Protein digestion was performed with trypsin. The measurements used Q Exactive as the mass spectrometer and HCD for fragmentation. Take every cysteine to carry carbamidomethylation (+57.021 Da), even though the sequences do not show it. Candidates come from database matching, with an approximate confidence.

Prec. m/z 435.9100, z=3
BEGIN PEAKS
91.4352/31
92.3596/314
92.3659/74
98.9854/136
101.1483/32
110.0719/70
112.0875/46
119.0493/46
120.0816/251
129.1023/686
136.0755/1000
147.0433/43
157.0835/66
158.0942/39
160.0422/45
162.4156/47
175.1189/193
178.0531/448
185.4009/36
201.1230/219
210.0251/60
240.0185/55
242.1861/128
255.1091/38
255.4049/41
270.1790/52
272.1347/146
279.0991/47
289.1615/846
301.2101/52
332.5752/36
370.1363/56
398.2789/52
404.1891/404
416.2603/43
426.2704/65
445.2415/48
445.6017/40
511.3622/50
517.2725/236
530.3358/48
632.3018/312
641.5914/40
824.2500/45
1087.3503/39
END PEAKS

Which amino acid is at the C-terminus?
R = arginine.

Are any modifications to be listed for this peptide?
None.

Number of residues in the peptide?
11 residues.

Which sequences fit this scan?
LKLGVYDIDNR - 99%

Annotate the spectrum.
imm R-NH3 = 112.0875, imm Y = 136.0755, y1-NH3 = 158.0942, y1 = 175.1189, b2 = 242.1861, int(LGV) = 270.1790, y2-NH3 = 272.1347, int(YD) = 279.0991, y2 = 289.1615, int(KLGV) = 398.2789, y3 = 404.1891, b5 = 511.3622, y4 = 517.2725, y5 = 632.3018

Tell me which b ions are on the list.
b2 and b5.

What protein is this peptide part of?
Copine-3 (cpne1, A0A1S3L8E0), residues 75 to 85.

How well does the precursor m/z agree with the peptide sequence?
With a calculated m/z of 435.9102, the error comes to -0.5 ppm.